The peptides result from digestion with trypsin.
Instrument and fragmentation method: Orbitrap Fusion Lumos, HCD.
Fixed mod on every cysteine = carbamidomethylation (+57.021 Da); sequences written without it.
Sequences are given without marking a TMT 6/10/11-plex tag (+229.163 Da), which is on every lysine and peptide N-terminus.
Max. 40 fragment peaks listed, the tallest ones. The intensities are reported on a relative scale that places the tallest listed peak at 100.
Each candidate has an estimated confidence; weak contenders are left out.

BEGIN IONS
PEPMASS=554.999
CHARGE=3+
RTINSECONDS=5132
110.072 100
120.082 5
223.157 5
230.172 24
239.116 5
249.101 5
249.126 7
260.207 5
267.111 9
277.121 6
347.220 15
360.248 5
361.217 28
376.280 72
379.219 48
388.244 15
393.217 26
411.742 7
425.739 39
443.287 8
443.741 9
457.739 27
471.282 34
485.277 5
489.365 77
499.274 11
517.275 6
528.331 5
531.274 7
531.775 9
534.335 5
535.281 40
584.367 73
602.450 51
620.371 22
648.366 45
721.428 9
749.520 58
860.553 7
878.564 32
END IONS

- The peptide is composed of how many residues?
  Peptide length = 10 residues.

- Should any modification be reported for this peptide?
  Yes, it bears oxidation on M3.

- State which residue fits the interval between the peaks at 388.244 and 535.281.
  Here the gap is 147.037, a match for methionine (M) with oxidation with its residue mass of 147.035.

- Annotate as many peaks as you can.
  376.280 is y1 +K, 489.365 is y2 +I, 602.450 is y3 +L, 749.520 is y4 +F, 878.564 is y5 +E, 388.244 is b2 +GT, 535.281 is b3 +M[Oxidation], 648.366 is b4 +L, 393.217 is b5++ +H, 457.739 is b6++ +E, 531.274 is b7++ +F, 860.553 is y5-H2O, 471.282 is b3-CH4SO, 517.275 is b3-H2O, 584.367 is b4-CH4SO, 721.428 is b5-CH4SO, 360.248 is a2, 620.371 is a4, 239.116 is HE-CO internal, 249.101 is HE-H2O internal, 249.126 is EF-CO internal, 267.111 is HE internal, 277.121 is EF internal, 110.072 is immonium H, 120.082 is immonium F, 230.172 is whole tag, 531.775 is b7++ M+1

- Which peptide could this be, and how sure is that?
  GTM[Oxidation]LHEFLIK
Probability correct: 0.99

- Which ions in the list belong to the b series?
  b2, b3, b4, b5, b6 and b7.

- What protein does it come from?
  Aliphatic sulfonates family ABC transporter, periplsmic ligand-binding protein (Dhaf_3641, B8FQX1), residues 156 to 165.

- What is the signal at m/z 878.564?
  m/z 878.564 is identified as y5, representing the last 5 residues (EFLIK), charge 1+.